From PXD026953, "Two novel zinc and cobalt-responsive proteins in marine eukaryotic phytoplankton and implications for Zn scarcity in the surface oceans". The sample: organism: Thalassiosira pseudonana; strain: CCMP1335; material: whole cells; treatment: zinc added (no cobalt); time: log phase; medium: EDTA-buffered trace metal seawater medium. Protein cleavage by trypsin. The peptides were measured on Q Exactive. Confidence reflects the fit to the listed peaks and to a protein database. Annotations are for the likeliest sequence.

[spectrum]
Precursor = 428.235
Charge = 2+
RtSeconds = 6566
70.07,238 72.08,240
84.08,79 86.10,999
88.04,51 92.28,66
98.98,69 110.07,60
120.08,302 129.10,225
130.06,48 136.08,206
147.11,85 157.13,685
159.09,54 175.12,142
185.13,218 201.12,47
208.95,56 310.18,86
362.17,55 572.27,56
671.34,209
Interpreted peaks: 147.11: y1; 310.18: y2; 572.27: y4; 671.34: y5; 185.13: b2; 129.10: y1-H2O; 157.13: a2; 362.17: internal-VDF; 72.08: imm(V); 84.08: imm(K-NH3); 86.10: imm(L/I); 88.04: imm(D); 120.08: imm(F); 136.08: imm(Y)
Match: ALVDFYK
Reliability: strong
Other contenders: nothing close
Mods: none | Formula: C42H62N8O11 | Intensity explained: 82% | Cleavages seen: 4 of 6 | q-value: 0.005 | Precursor neutral mass: 854.455 Da